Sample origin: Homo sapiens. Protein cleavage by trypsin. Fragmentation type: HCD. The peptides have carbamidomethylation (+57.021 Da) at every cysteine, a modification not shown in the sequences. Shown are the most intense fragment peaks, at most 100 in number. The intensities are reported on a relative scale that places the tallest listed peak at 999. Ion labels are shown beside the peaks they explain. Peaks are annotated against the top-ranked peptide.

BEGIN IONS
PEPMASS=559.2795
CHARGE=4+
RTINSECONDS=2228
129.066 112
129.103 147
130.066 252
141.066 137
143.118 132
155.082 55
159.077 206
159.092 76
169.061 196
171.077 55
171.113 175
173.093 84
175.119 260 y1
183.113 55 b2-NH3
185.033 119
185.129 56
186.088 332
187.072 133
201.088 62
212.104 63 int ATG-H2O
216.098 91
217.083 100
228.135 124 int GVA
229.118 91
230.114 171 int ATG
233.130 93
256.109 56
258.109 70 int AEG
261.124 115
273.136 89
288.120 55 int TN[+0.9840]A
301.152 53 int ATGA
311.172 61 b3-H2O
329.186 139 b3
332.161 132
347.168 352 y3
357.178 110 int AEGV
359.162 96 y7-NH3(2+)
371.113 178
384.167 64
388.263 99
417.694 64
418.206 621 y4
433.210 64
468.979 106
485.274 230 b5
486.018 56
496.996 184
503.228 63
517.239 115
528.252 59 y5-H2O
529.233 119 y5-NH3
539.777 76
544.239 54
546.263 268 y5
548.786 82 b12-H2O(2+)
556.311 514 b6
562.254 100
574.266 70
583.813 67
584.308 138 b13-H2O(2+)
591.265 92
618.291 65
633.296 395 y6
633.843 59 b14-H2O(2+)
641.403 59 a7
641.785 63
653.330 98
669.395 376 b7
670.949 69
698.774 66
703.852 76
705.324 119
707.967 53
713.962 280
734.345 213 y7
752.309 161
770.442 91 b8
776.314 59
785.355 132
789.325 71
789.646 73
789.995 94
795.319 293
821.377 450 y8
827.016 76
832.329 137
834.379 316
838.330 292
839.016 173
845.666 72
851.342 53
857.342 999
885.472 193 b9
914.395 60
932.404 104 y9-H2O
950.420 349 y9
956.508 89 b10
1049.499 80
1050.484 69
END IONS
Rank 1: KAEGVALTN[+0.9840]ATGAVESTSQAGDR - 99%
Chemical formula: C90H152N28O38